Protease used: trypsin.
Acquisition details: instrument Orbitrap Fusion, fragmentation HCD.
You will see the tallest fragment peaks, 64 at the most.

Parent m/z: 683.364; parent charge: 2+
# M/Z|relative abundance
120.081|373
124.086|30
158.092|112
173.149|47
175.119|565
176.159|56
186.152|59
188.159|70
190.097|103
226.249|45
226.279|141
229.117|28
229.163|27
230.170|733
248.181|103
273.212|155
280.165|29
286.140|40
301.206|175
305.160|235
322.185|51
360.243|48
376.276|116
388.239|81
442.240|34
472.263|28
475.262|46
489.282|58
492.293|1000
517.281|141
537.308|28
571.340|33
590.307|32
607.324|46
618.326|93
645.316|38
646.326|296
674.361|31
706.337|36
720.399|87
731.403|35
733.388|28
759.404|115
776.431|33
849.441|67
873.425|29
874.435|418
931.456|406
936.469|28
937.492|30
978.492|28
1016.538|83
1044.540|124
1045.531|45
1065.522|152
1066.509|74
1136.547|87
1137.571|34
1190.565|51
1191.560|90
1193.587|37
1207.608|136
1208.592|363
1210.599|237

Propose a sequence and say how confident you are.
(tmt)-ASEELDGLFR
Assignment confidence: 99%

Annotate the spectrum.
175.119,y1
322.185,y2
492.293,y4
607.324,y5
720.399,y6
849.441,y7
978.492,y8
1065.522,y9
301.206,b1
388.239,b2
517.281,b3
646.326,b4
759.404,b5
874.435,b6
931.456,b7
1044.540,b8
158.092,y1-NH3
305.160,y2-NH3
475.262,y4-NH3
273.212,a1
360.243,a2
489.282,a3
618.326,a4
674.361,precursor-H2O 2+
229.117,int LD
286.140,int LDG
120.081,immonium F
230.170,tag ion

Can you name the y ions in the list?
y1, y2, y4, y5, y6, y7, y8 and y9.